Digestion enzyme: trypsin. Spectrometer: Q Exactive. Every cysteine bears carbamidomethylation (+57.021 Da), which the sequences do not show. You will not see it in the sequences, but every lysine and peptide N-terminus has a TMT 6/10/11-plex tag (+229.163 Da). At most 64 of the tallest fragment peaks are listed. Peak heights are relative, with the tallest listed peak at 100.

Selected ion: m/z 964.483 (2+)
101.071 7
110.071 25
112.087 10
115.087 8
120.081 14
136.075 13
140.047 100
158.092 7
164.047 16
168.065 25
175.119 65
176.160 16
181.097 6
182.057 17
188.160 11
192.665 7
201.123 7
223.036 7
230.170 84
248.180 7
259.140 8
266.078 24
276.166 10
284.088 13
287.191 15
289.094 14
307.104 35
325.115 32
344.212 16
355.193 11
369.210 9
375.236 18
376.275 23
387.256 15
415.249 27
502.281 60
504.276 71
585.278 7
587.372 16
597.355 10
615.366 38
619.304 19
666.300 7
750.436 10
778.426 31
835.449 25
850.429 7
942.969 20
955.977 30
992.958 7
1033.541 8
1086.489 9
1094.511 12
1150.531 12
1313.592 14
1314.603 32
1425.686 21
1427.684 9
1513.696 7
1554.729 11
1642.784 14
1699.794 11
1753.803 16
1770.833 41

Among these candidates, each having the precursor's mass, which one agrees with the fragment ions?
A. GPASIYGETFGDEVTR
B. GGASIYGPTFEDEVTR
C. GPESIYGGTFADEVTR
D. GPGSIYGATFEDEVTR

B.

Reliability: almost certain, 99%
Peak identities: immonium R-NH3 (112.087); immonium F (120.081); immonium Y (136.075); y1-NH3 (158.092); y1 (175.119); internal SI (201.123); cleaved tag (230.170); y2-NH3 (259.140); y2 (276.166); b1 (287.191); b2 (344.212); y3 (375.236); a3 (387.256); b3 (415.249); b4 (502.281); y4 (504.276); a5 (587.372); b5-H2O (597.355); b5 (615.366); y5 (619.304); a6 (750.436); b6 (778.426); b7 (835.449); parent-NH3^2+ (955.977); b9 (1033.541); y10 (1150.531); y11 (1313.592); y13 (1513.696)